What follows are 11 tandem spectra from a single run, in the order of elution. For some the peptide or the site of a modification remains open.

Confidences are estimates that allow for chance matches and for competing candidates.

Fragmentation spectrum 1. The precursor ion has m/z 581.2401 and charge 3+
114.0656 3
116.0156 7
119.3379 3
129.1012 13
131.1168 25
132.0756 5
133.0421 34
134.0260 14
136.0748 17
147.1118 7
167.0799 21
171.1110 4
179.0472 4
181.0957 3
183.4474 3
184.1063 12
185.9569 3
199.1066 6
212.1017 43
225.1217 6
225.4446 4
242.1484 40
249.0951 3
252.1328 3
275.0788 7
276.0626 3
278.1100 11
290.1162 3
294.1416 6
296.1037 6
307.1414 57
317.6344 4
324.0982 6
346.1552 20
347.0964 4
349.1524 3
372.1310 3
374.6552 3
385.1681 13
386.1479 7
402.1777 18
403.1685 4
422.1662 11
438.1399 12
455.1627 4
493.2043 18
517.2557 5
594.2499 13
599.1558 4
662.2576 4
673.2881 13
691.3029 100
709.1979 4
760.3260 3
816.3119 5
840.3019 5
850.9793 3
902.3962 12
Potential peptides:
- LQC(cam)YN(deam)C(cam)PNPTADC(cam)K	very likely
Modifications: carbamidomethylation on C3, deamidation on N5, carbamidomethylation on C6 and carbamidomethylation on C13
Bond coverage: 9 of 13
Observed mass: 1740.698 Da
Fragment annotation:
* 129.1012 = y1-H2O
* 133.0421 = immonium C(cam)
* 136.0748 = immonium Y
* 147.1118 = y1
* 171.1110 = internal PT-CO
* 181.0957 = internal PT-H2O
* 184.1063 = internal PN-CO
* 199.1066 = internal PT
* 212.1017 = internal PN
* 225.1217 = b2-NH3
* 242.1484 = b2
* 276.0626 = internal N(deam)C(cam)
* 290.1162 = y2-NH3
* 296.1037 = internal C(cam)Y-CO
* 307.1414 = y2
* 324.0982 = internal C(cam)Y
* 346.1552 = y6^2
* 372.1310 = internal C(cam)PN
* 385.1681 = internal PTAD
* 402.1777 = b3
* 422.1662 = y3
* 493.2043 = y4
* 594.2499 = y5
* 599.1558 = internal C(cam)YN(deam)C(cam)
* 662.2576 = b5-H2O
* 673.2881 = y6-H2O
* 691.3029 = y6
* 840.3019 = b6
* 902.3962 = y8

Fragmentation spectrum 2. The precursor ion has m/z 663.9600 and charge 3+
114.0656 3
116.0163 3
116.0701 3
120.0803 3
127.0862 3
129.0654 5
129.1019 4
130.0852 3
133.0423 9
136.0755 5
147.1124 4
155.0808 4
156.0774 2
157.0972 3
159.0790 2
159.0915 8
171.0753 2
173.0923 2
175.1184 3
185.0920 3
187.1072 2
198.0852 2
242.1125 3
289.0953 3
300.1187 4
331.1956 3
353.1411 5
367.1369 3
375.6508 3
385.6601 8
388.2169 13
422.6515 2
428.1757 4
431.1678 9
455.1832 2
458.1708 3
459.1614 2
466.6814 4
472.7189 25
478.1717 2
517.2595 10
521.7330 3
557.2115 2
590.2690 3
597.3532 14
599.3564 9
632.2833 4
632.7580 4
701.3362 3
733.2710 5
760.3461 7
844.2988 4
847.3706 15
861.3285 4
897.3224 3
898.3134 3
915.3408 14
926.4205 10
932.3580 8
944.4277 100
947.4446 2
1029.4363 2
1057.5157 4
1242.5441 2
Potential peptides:
- WNNTGC(cam)QALPSQDEGPSK via the M+1 peak	very likely
Modifications: carbamidomethylation on C6
Bond coverage: 11 of 17
Observed mass: 1988.858 Da (M+1 peak)
Fragment annotation:
* 127.0862 = internal GP-CO
* 129.1019 = y1-H2O
* 130.0852 = y1-NH3
* 133.0423 = immonium C(cam)
* 147.1124 = y1
* 155.0808 = internal GP
* 157.0972 = y3-H2O^2
* 159.0915 = immonium W
* 185.0920 = internal PS
* 242.1125 = internal GPS
* 289.0953 = internal C(cam)Q
* 331.1956 = y3
* 388.2169 = y4
* 428.1757 = internal PSQD
* 472.7189 = y9^2
* 517.2595 = y5
* 632.2833 = y6
* 733.2710 = b6
* 760.3461 = y7
* 844.2988 = b7-NH3
* 847.3706 = y8
* 861.3285 = b7
* 915.3408 = b8-NH3
* 926.4205 = y9-H2O
* 932.3580 = b8
* 944.4277 = y9
* 1057.5157 = y10

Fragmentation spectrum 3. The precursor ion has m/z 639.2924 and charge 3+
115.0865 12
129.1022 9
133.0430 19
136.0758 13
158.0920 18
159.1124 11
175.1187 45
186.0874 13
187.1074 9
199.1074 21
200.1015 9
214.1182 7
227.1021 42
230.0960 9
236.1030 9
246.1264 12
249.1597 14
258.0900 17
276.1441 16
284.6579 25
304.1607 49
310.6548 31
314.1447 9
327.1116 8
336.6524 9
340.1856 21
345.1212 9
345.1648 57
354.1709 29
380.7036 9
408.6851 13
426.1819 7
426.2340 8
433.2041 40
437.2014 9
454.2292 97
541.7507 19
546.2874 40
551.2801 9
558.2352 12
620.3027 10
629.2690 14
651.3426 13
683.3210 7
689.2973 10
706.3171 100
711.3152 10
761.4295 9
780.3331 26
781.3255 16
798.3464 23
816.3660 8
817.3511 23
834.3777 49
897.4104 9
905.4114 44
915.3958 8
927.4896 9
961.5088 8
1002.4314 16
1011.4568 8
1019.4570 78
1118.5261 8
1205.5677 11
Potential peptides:
- PELNPC(cam)SVNAQC(cam)IEER	near certain
Modifications: carbamidomethylation on C6 and carbamidomethylation on C12
Bond coverage: 14 of 15
Observed mass: 1914.855 Da
Fragment annotation:
* 133.0430 = immonium C(cam)
* 158.0920 = y1-NH3
* 159.1124 = internal SV-CO
* 175.1187 = y1
* 186.0874 = internal NA
* 187.1074 = internal SV
* 199.1074 = a2
* 200.1015 = internal AQ
* 214.1182 = internal VN
* 227.1021 = b2
* 230.0960 = internal PC(cam)-CO
* 258.0900 = internal PC(cam)
* 304.1607 = y2
* 314.1447 = internal NAQ
* 327.1116 = internal PC(cam)S-H2O
* 340.1856 = b3
* 345.1212 = internal PC(cam)S
* 408.6851 = y6-H2O^2
* 426.2340 = a4
* 433.2041 = y3
* 437.2014 = b4-NH3
* 454.2292 = b4
* 546.2874 = y4
* 551.2801 = b5
* 558.2352 = internal PC(cam)SVN
* 629.2690 = internal PC(cam)SVNA
* 683.3210 = a6
* 689.2973 = y5-NH3
* 706.3171 = y5
* 711.3152 = b6
* 780.3331 = b7-H2O
* 781.3255 = b7-NH3
* 798.3464 = b7
* 816.3660 = y6-H2O
* 817.3511 = y6-NH3
* 834.3777 = y6
* 897.4104 = b8
* 905.4114 = y7
* 1002.4314 = y8-NH3
* 1011.4568 = b9
* 1019.4570 = y8
* 1118.5261 = y9
* 1205.5677 = y10

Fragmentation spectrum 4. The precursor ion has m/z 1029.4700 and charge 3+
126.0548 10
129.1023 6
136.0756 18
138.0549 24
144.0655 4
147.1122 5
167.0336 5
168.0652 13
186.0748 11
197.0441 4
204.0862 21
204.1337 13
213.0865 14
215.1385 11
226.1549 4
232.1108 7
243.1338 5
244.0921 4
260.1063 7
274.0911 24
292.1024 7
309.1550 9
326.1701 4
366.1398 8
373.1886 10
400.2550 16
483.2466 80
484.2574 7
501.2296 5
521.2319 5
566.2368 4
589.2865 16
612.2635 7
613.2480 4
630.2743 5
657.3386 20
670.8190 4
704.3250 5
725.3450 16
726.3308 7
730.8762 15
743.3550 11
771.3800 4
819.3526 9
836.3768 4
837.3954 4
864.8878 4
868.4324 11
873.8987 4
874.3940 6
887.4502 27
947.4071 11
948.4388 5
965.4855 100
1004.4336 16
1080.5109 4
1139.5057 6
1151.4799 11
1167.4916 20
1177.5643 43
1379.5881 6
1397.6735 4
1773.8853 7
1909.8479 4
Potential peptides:
- ELTGDNIPKDFSEDQGYPDPPNPC(cam)PVGK	near certain
Modifications: carbamidomethylation on C24
Bond coverage: 13 of 27
Observed mass: 3085.388 Da
Fragment annotation:
* 129.1023 = y1-H2O
* 136.0756 = immonium Y
* 147.1122 = y1
* 204.1337 = y2
* 213.0865 = internal PD
* 215.1385 = a2
* 226.1549 = internal PK
* 243.1338 = b2
* 244.0921 = internal DQ
* 309.1550 = internal PPN
* 326.1701 = b3-H2O
* 400.2550 = y4
* 483.2466 = y9^2
* 521.2319 = internal PDPPN
* 566.2368 = internal PPNPC(cam)
* 589.2865 = y11^2
* 612.2635 = b6-H2O
* 613.2480 = b6-NH3
* 630.2743 = b6
* 657.3386 = y6
* 670.8190 = y12^2
* 704.3250 = internal PKDFSE
* 725.3450 = b7-H2O
* 726.3308 = b7-NH3
* 743.3550 = b7
* 771.3800 = y7
* 836.3768 = b15-H2O^2
* 864.8878 = b16-H2O^2
* 868.4324 = y8
* 873.8987 = b16^2
* 874.3940 = b16^2 iso1
* 965.4855 = y9
* 1080.5109 = y10
* 1177.5643 = y11
* 1909.8479 = b17

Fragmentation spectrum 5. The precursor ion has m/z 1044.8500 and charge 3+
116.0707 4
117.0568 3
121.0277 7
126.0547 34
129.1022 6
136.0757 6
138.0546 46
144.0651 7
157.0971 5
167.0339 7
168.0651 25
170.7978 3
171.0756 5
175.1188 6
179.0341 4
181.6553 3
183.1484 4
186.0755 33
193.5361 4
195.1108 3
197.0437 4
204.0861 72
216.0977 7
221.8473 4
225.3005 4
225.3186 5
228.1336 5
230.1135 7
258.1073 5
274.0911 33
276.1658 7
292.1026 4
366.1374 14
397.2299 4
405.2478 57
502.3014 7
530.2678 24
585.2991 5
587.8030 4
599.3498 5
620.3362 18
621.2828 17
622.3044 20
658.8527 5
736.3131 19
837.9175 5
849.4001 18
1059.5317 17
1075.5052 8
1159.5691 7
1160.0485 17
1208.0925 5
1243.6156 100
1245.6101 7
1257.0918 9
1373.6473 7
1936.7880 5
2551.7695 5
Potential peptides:
- SQPPPLPPPPPPAQETQ(deam)EPSPILDSEETR	toss-up
- SQPPPLPPPPPPAQ(deam)ETQEPSPILDSEETR	toss-up
Observed mass: 3131.528 Da
Fragment annotation under the best match:
* 175.1188 = y1
* 216.0977 = b2
* 276.1658 = y2
* 405.2478 = internal PPPL
* 502.3014 = internal PPPLP
* 530.2678 = y9^2
* 599.3498 = internal PPPLPP
* 620.3362 = b6
* 621.2828 = y5
* 622.3044 = y11^2
* 736.3131 = y6
* 849.4001 = y7
* 1059.5317 = y9
* 1160.0485 = y21^2
* 1243.6156 = y11
* 1257.0918 = y23^2

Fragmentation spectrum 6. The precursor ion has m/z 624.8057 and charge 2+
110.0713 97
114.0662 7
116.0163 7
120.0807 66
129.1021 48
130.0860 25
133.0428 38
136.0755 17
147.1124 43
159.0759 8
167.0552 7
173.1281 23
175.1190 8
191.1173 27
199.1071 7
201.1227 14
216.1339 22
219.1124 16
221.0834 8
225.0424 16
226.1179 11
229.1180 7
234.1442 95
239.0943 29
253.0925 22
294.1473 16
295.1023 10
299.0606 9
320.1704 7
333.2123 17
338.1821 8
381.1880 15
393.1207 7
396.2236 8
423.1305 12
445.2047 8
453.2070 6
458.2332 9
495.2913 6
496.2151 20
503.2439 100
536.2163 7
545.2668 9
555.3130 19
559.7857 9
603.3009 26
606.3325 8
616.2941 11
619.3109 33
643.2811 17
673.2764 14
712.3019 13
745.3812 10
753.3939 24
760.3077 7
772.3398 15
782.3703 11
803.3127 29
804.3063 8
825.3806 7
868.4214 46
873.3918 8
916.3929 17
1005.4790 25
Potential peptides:
- (carb)-SIHDFC(cam)LVSK	near certain
Modifications: carbamylation on the N-terminus and carbamidomethylation on C6
Bond coverage: 9 of 9
Observed mass: 1247.597 Da
Fragment annotation:
* 110.0713 = immonium H
* 120.0807 = immonium F
* 129.1021 = y1-H2O
* 130.0860 = y1-NH3
* 133.0428 = immonium C(cam)
* 147.1124 = y1
* 216.1339 = a2
* 226.1179 = b2-H2O
* 234.1442 = y2
* 253.0925 = internal HD
* 333.2123 = y3
* 381.1880 = b3
* 423.1305 = internal DFC(cam)
* 496.2151 = b4
* 503.2439 = y8^2
* 536.2163 = internal DFC(cam)L
* 559.7857 = y9^2
* 606.3325 = y5
* 616.2941 = precursor-NH3^2
* 643.2811 = b5
* 753.3939 = y6
* 803.3127 = b6
* 868.4214 = y7
* 916.3929 = b7
* 1005.4790 = y8

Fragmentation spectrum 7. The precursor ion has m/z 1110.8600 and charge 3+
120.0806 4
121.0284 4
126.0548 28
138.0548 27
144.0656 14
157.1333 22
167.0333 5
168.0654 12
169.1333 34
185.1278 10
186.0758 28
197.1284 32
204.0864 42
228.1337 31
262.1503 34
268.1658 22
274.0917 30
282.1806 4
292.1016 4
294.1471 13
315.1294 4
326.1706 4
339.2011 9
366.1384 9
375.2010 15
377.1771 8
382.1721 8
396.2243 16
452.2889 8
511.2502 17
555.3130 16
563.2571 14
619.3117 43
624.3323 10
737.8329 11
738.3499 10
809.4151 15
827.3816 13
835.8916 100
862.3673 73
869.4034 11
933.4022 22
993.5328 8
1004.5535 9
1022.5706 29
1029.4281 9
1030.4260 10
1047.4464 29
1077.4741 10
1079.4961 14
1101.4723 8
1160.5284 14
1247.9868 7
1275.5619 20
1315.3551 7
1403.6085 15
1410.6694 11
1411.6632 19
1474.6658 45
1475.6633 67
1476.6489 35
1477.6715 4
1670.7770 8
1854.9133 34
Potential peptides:
- SHMESEELNGAYKAIPVAQDLNAPSDWDSR	very likely
Modifications: none
Bond coverage: 12 of 29
Observed mass: 3329.558 Da
Fragment annotation:
* 157.1333 = internal AI-CO
* 169.1333 = internal PV-CO
* 185.1278 = internal AI
* 197.1284 = internal PV
* 228.1337 = internal LN
* 262.1503 = y2
* 268.1658 = internal PVA
* 282.1806 = internal AIP
* 315.1294 = internal AQD
* 377.1771 = y3
* 396.2243 = internal PVAQ
* 511.2502 = internal PVAQD
* 563.2571 = y4
* 624.3323 = internal PVAQDL
* 737.8329 = y13^2
* 827.3816 = y15-NH3^2
* 835.8916 = y15^2
* 862.3673 = y7
* 933.4022 = y8
* 1029.4281 = y9-H2O
* 1030.4260 = y9-NH3
* 1047.4464 = y9
* 1077.4741 = b20-NH3^2
* 1160.5284 = y10
* 1275.5619 = y11
* 1403.6085 = y12
* 1474.6658 = y13
* 1475.6633 = y13 iso1
* 1476.6489 = b13
* 1477.6715 = b27^2
* 1670.7770 = y15
* 1854.9133 = y17

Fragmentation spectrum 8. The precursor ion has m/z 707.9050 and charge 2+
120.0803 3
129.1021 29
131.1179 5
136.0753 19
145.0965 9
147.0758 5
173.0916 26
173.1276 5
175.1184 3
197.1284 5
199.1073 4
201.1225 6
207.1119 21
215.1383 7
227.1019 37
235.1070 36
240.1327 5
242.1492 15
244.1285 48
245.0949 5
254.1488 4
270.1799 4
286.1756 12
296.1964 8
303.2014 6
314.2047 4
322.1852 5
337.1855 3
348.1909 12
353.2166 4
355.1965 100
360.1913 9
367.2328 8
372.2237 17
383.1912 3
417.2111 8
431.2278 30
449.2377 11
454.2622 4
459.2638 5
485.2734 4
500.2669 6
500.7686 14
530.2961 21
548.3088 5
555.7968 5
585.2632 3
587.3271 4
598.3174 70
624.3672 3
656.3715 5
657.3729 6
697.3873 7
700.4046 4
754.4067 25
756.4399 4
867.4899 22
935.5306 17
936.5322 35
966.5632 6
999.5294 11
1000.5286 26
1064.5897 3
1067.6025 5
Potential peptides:
- AYLTVLGVPEKPQ	very likely
Modifications: none
Bond coverage: 10 of 12
Observed mass: 1413.795 Da
Fragment annotation:
* 136.0753 = immonium Y
* 147.0758 = y1
* 173.1276 = internal TV-CO
* 197.1284 = internal VP
* 201.1225 = internal TV
* 207.1119 = a2
* 215.1383 = internal LT
* 227.1019 = y2-NH3
* 235.1070 = b2
* 244.1285 = y2
* 254.1488 = internal GVP
* 270.1799 = internal VLG
* 296.1964 = internal LTV-H2O
* 314.2047 = internal LTV
* 348.1909 = b3
* 355.1965 = y3-NH3
* 367.2328 = internal LGVP
* 372.2237 = y3
* 383.1912 = internal GVPE
* 431.2278 = b4-H2O
* 449.2377 = b4
* 454.2622 = internal VPEK
* 530.2961 = b5-H2O
* 548.3088 = b5
* 598.3174 = y5
* 697.3873 = y6
* 700.4046 = b7-H2O
* 754.4067 = y7
* 867.4899 = y8
* 966.5632 = y9
* 1067.6025 = y10

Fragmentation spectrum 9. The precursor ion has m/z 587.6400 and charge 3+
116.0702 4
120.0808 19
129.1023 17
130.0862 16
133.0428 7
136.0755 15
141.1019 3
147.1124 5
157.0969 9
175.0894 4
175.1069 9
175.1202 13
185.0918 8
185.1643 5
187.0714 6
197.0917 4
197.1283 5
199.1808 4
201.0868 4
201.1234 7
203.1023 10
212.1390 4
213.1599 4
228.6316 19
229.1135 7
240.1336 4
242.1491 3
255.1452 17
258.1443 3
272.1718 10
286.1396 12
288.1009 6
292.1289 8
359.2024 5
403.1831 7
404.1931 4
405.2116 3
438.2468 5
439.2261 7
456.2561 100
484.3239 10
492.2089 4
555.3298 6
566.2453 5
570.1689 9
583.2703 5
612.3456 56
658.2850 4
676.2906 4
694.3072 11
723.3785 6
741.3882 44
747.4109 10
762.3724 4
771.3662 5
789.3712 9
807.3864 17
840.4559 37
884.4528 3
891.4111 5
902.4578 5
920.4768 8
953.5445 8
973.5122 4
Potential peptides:
- TTAEYQLLVEGVPSPR via the M+1 peak	very likely
Modifications: none
Bond coverage: 13 of 15
Observed mass: 1759.898 Da (M+1 peak)
Fragment annotation:
* 129.1023 = internal GV-CO
* 136.0755 = immonium Y
* 157.0969 = internal GV
* 175.1069 = a2
* 175.1202 = y1
* 185.0918 = b2-H2O
* 185.1643 = internal LV-CO
* 187.0714 = internal EG
* 197.1283 = internal VP
* 201.0868 = internal AE
* 203.1023 = b2
* 213.1599 = internal LV
* 228.6316 = y4^2
* 242.1491 = internal QL
* 255.1452 = y2-NH3
* 272.1718 = y2
* 286.1396 = internal VEG
* 292.1289 = internal YQ
* 359.2024 = y3
* 403.1831 = b4
* 405.2116 = internal YQL
* 438.2468 = y4-H2O
* 439.2261 = y4-NH3
* 456.2561 = y4
* 492.2089 = internal AEYQ
* 555.3298 = y5
* 566.2453 = b5
* 612.3456 = y6
* 676.2906 = b6-H2O
* 694.3072 = b6
* 723.3785 = y7-H2O
* 741.3882 = y7
* 789.3712 = b7-H2O
* 807.3864 = b7
* 840.4559 = y8
* 902.4578 = b8-H2O
* 920.4768 = b8
* 953.5445 = y9

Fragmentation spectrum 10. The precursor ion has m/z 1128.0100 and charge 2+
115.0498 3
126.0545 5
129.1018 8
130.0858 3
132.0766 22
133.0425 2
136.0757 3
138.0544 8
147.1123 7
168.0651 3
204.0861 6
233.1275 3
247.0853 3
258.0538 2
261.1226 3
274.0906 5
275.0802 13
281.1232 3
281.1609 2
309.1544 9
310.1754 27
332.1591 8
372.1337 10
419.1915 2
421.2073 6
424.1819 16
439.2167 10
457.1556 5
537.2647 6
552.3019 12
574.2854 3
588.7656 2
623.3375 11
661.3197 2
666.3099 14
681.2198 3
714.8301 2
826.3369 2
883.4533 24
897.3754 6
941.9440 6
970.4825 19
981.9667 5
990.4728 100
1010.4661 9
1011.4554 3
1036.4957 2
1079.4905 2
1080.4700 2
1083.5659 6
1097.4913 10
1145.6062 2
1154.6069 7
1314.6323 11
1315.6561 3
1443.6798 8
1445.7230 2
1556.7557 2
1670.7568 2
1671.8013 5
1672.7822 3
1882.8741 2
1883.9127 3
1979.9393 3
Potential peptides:
- NC(cam)PPNDLEC(cam)ALSPYALEYK via the M+1 peak	very likely
Modifications: carbamidomethylation on C2 and carbamidomethylation on C9
Bond coverage: 15 of 18
Observed mass: 2254.005 Da (M+1 peak)
Fragment annotation:
* 129.1018 = y1-H2O
* 130.0858 = y1-NH3
* 133.0425 = immonium C(cam)
* 136.0757 = immonium Y
* 147.1123 = y1
* 233.1275 = internal PY-CO
* 247.0853 = a2
* 258.0538 = b2-NH3
* 261.1226 = internal PY
* 275.0802 = b2
* 309.1544 = internal PPN
* 310.1754 = y2
* 332.1591 = internal PYA
* 372.1337 = b3
* 419.1915 = internal SPYA
* 421.2073 = y3-H2O
* 424.1819 = internal PPND
* 439.2167 = y3
* 537.2647 = internal PPNDL
* 552.3019 = y4
* 574.2854 = internal PYALE
* 623.3375 = y5
* 666.3099 = internal PPNDLE
* 883.4533 = y7
* 941.9440 = y16^2
* 970.4825 = y8
* 981.9667 = y17-NH3^2
* 990.4728 = y17^2
* 1083.5659 = y9
* 1154.6069 = y10
* 1314.6323 = y11
* 1443.6798 = y12
* 1556.7557 = y13
* 1671.8013 = y14
* 1882.8741 = y16
* 1979.9393 = y17

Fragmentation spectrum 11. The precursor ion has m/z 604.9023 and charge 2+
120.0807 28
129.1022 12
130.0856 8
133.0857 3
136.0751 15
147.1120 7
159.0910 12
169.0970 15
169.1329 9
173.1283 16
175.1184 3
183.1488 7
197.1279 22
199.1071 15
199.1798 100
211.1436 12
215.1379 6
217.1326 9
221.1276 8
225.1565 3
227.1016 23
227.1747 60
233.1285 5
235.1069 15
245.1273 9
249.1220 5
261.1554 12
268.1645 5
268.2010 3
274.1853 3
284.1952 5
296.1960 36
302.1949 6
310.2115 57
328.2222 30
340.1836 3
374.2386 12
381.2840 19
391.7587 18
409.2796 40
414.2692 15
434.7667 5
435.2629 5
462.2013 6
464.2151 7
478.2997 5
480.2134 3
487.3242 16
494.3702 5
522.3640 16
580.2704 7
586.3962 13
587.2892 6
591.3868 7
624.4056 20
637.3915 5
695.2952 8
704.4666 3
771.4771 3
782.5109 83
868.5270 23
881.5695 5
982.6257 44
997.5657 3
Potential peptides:
- IITVPVVLLNK	near certain
Modifications: none
Bond coverage: 8 of 10
Observed mass: 1207.790 Da
Fragment annotation:
* 129.1022 = y1-H2O
* 130.0856 = y1-NH3
* 147.1120 = y1
* 169.1329 = internal VP-CO
* 197.1279 = internal VP
* 199.1798 = a2
* 215.1379 = internal IT
* 227.1747 = b2
* 261.1554 = y2
* 296.1960 = internal VPV
* 310.2115 = b3-H2O
* 328.2222 = b3
* 374.2386 = y3
* 391.7587 = y7^2
* 409.2796 = b4-H2O
* 487.3242 = y4
* 522.3640 = internal PVVLL
* 586.3962 = y5
* 704.4666 = b7-H2O
* 782.5109 = y7
* 982.6257 = y9

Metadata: organism=Homo sapiens. Recorded for this sample: material: urine; clinical group: healthy; extract: protein fraction (ultrafiltration retentate, digested); fraction: fraction 3-5; method: LC-MS/MS, Q Exactive. Note that fragmentation was by HCD.